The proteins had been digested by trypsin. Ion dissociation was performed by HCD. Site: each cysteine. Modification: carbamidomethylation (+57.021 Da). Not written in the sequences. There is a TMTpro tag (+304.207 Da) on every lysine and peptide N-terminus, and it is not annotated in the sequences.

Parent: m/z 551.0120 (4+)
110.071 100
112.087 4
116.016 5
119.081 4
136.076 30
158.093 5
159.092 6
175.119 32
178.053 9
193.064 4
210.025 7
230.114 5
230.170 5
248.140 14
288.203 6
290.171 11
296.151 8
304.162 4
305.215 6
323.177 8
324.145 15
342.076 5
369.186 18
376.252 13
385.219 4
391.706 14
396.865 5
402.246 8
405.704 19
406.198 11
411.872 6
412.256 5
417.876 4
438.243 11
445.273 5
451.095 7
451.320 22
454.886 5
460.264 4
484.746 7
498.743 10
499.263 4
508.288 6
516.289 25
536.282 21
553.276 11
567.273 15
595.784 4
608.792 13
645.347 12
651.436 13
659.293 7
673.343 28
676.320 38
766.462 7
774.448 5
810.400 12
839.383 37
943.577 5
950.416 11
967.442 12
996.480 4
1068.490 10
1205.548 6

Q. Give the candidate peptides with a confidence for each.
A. ACHHWHTQYCNNIR [0.99]

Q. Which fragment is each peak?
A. y1 = 175.119 | y2 = 288.203 | y3 = 402.246 | y4 = 516.289 | y5 = 676.320 | y6 = 839.383 | y7 = 967.442 | y8 = 1068.490 | y9 = 1205.548 | b1 = 376.252 | b2 = 536.282 | b3 = 673.343 | b4 = 810.400 | b4^2+ = 405.704 | b5 = 996.480 | b5^2+ = 498.743 | b6^2+ = 567.273 | b8^3+ = 454.886 | y1-17 = 158.093 | y3-17 = 385.219 | y4-17 = 499.263 | y5-17 = 659.293 | y7-17 = 950.416 | b7-18^2+ = 608.792 | a2 = 508.288 | a3 = 645.347 | internal TQ = 230.114 | internal HW-28 = 296.151 | internal HW = 324.145 | Imm-H = 110.071 | Imm-R-17 = 112.087 | Imm-Y = 136.076 | Imm-W = 159.092 | intact tag = 305.215

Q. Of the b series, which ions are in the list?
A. b1, b2, b3, b4, b5, b6 and b8.

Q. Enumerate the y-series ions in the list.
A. y1, y2, y3, y4, y5, y6, y7, y8 and y9.

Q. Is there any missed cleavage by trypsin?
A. Missed cleavages: none.